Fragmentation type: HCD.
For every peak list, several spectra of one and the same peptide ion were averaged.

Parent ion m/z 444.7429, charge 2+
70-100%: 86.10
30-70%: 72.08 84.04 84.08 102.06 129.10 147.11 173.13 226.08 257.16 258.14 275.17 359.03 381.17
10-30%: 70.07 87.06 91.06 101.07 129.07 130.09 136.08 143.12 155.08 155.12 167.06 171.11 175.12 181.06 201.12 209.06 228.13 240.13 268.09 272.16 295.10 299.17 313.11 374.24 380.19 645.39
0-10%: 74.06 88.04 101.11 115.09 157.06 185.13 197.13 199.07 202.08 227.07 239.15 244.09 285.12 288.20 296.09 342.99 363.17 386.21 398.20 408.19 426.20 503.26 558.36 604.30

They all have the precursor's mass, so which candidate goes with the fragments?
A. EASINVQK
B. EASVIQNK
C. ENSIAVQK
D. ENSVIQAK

Select C (ENSIAVQK). Matches (b and y ions) = 3 for A, 1 for B, 6 for C and 4 for D.

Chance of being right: 0.99
Peak identities: y1 147.11 | y2 275.17 | y3 374.24 | y5 558.36 | y6 645.39 | b2 244.09 | y1-H2O 129.10 | y1-NH3 130.09 | y2-H2O 257.16 | y2-NH3 258.14 | b2-H2O 226.08 | b2-NH3 227.07 | b3-H2O 313.11 | b4-H2O 426.20 | a1 102.06 | internal SIA 272.16 | internal AVQ 299.17 | internal NSIA 386.21 | imm. V 72.08 | imm. E-H2O 84.04 | imm. K-NH3 84.08 | imm. L/I 86.10 | imm. N 87.06 | imm. Q 101.07 | imm. K 101.11